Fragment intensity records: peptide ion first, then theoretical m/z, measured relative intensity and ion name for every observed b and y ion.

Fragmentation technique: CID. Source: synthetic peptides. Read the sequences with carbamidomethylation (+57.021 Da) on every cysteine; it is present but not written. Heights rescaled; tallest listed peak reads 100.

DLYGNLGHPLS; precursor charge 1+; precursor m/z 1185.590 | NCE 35
* 1080.547 [53] (b10+)
* 1070.563 [20] (y10+)
* 967.463 [7] (b9+)
* 957.479 [7] (y9+)
* 870.410 [100] (b8+)
* 794.416 [7] (y8+)
* 737.394 [2] (y7+)
* 733.352 [3] (b7+)
* 676.330 [5] (b6+)
* 623.351 [3] (y6+)
* 563.246 [1] (b5+)
* 510.267 [3] (y5+)
* 453.246 [2] (y4+)
* 449.203 [1] (b4+)
* 392.182 [1] (b3+)

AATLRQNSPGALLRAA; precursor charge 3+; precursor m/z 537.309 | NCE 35
* 1097.606 [1] (y11+)
* 1067.559 [1] (b11+)
* 996.522 [1] (b10+)
* 969.548 [1] (y10+)
* 939.501 [1] (b9+)
* 855.505 [7] (y9+)
* 842.448 [33] (b8+)
* 768.473 [68] (y8+)
* 760.936 [54] (b15++)
* 755.416 [8] (b7+)
* 734.423 [46] (y14++)
* 725.418 [37] (b14++)
* 683.899 [17] (y13++)
* 671.420 [19] (y7+)
* 647.367 [3] (b13++)
* 641.373 [4] (b6+)
* 627.357 [16] (y12++)
* 614.398 [9] (y6+)
* 590.825 [4] (b12++)
* 549.307 [4] (y11++)
* 543.361 [1] (y5+)
* 534.283 [1] (b11++)
* 513.314 [18] (b5+)
* 498.765 [22] (b10++)
* 485.277 [9] (y10++)
* 470.254 [11] (b9++)
* 430.277 [6] (y4+)
* 428.256 [15] (y9++)
* 421.728 [51] (b8++)
* 384.740 [100] (y8++)
* 378.212 [5] (b7++)
* 357.213 [4] (b4+)
* 336.214 [1] (y7++)
* 321.190 [1] (b6++)
* 317.193 [2] (y3+)
* 307.703 [2] (y6++)
* 272.184 [1] (y5++)
* 244.129 [2] (b3+)
* 161.092 [1] (y2+)
* 159.100 [1] (y3++)

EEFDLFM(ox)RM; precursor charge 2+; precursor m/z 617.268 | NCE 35
* 1104.485 [1] (y8+)
* 1084.477 [2] (b8+)
* 975.443 [17] (y7+)
* 928.376 [4] (b7+)
* 828.374 [24] (y6+)
* 781.340 [5] (b6+)
* 713.347 [23] (y5+)
* 634.272 [6] (b5+)
* 600.263 [100] (y4+)
* 552.746 [2] (y8++)
* 542.742 [15] (b8++)
* 521.188 [4] (b4+)
* 488.225 [19] (y7++)
* 453.195 [47] (y3+)
* 414.691 [1] (y6++)
* 406.161 [3] (b3+)
* 357.177 [1] (y5++)
* 306.159 [24] (y2+)
* 300.635 [1] (y4++)
* 259.092 [5] (b2+)

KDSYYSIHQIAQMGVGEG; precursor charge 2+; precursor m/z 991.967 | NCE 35
* 994.463 [1] (b8+)
* 954.451 [77] (b17++)
* 927.920 [2] (y17++)
* 889.930 [18] (b16++)
* 870.406 [2] (y16++)
* 861.419 [100] (b15++)
* 861.413 [100] (y9+)
* 857.404 [25] (b7+)
* 811.885 [13] (b14++)
* 783.375 [11] (b13++)
* 748.329 [13] (y8+)
* 745.359 [6] (y14++)
* 744.320 [4] (b6+)
* 717.854 [6] (b12++)
* 677.292 [8] (y7+)
* 657.288 [10] (b5+)
* 653.825 [1] (b11++)
* 620.311 [1] (y12++)
* 618.306 [2] (b10++)
* 561.764 [1] (b9++)
* 549.234 [11] (y6+)
* 494.225 [2] (b4+)
* 418.193 [4] (y5+)
* 361.172 [2] (y4+)
* 331.161 [1] (b3+)

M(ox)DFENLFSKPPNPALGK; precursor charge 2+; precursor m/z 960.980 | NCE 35
* 1774.847 [1] (b16+)
* 1773.917 [1] (y16+)
* 1717.825 [2] (b15+)
* 1658.890 [1] (y15+)
* 1604.741 [2] (b14+)
* 1533.704 [1] (b13+)
* 1511.822 [2] (y14+)
* 1436.651 [8] (b12+)
* 1382.779 [6] (y13+)
* 1322.609 [1] (b11+)
* 1268.736 [7] (y12+)
* 1225.556 [1] (b10+)
* 1155.652 [29] (y11+)
* 1128.503 [9] (b9+)
* 1008.584 [26] (y10+)
* 1000.408 [6] (b8+)
* 921.552 [16] (y9+)
* 913.376 [12] (b7+)
* 887.927 [2] (b16++)
* 887.462 [2] (y16++)
* 859.416 [2] (b15++)
* 829.949 [32] (y15++)
* 802.874 [1] (b14++)
* 793.457 [100] (y8+)
* 767.356 [5] (b13++)
* 766.308 [15] (b6+)
* 756.414 [2] (y14++)
* 696.404 [4] (y7+)
* 691.893 [3] (y13++)
* 653.224 [3] (b5+)
* 613.282 [1] (b10++)
* 599.351 [2] (y6+)
* 578.330 [1] (y11++)
* 539.181 [3] (b4+)
* 485.308 [10] (y5+)
* 461.279 [1] (y9++)
* 410.138 [3] (b3+)
* 397.232 [1] (y8++)
* 388.255 [1] (y4+)
* 317.218 [2] (y3+)

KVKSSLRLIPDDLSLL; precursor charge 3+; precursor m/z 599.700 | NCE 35
* 1441.826 [1] (y13+)
* 1025.683 [1] (b9+)
* 998.577 [1] (y9+)
* 912.599 [1] (b8+)
* 885.493 [1] (y8+)
* 833.499 [100] (b15++)
* 799.515 [1] (b7+)
* 785.464 [1] (y14++)
* 776.956 [65] (b14++)
* 772.409 [4] (y7+)
* 733.440 [19] (b13++)
* 721.417 [1] (y13++)
* 677.901 [1] (y12++)
* 676.898 [6] (b12++)
* 675.356 [1] (y6+)
* 643.414 [1] (b6+)
* 634.385 [1] (y11++)
* 619.385 [2] (b11++)
* 577.843 [1] (y10++)
* 561.872 [1] (b10++)
* 560.329 [1] (y5+)
* 530.330 [1] (b5+)
* 513.345 [17] (b9++)
* 445.302 [1] (y4+)
* 443.298 [1] (b4+)
* 400.261 [1] (b7++)
* 356.266 [1] (b3+)
* 332.218 [1] (y3+)
* 245.186 [5] (y2+)
* 228.171 [1] (b2+)

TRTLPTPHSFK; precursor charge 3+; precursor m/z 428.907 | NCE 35
* 904.500 [1] (b8+)
* 813.425 [4] (y7+)
* 767.441 [1] (b7+)
* 716.373 [6] (y6+)
* 670.388 [48] (b6+)
* 615.325 [100] (y5+)
* 592.333 [1] (y10++)
* 569.804 [32] (b10++)
* 569.341 [15] (b5+)
* 518.272 [24] (y4+)
* 514.282 [3] (y9++)
* 496.270 [9] (b9++)
* 472.288 [69] (b4+)
* 452.754 [14] (b8++)
* 407.216 [24] (y7++)
* 384.224 [2] (b7++)
* 381.213 [21] (y3+)
* 359.204 [5] (b3+)
* 358.690 [2] (y6++)
* 335.698 [37] (b6++)
* 308.166 [91] (y5++)
* 294.181 [4] (y2+)
* 285.174 [33] (b5++)
* 259.640 [3] (y4++)
* 258.156 [3] (b2+)
* 236.648 [2] (b4++)
* 147.113 [7] (y1+)

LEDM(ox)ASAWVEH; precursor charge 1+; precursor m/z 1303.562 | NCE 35
* 1190.478 [2] (y10+)
* 1148.493 [97] (b10+)
* 1061.436 [63] (y9+)
* 1019.450 [100] (b9+)
* 946.409 [90] (y8+)
* 920.382 [71] (b8+)
* 799.373 [21] (y7+)
* 734.303 [17] (b7+)
* 728.336 [36] (y6+)
* 663.265 [6] (b6+)
* 641.304 [30] (y5+)
* 576.233 [9] (b5+)
* 570.267 [63] (y4+)
* 505.196 [5] (b4+)
* 384.188 [5] (y3+)

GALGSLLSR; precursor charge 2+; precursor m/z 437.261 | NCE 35
* 745.457 [15] (y7+)
* 699.404 [6] (b8+)
* 632.373 [88] (y6+)
* 612.372 [22] (b7+)
* 575.351 [30] (y5+)
* 499.287 [19] (b6+)
* 488.319 [24] (y4+)
* 408.751 [1] (y8++)
* 386.203 [12] (b5+)
* 375.235 [42] (y3+)
* 373.232 [100] (y7++)
* 316.690 [1] (y6++)
* 299.171 [13] (b4+)
* 288.179 [1] (y5++)
* 262.151 [36] (y2+)
* 242.150 [22] (b3+)
* 175.119 [5] (y1+)
* 129.066 [1] (b2+)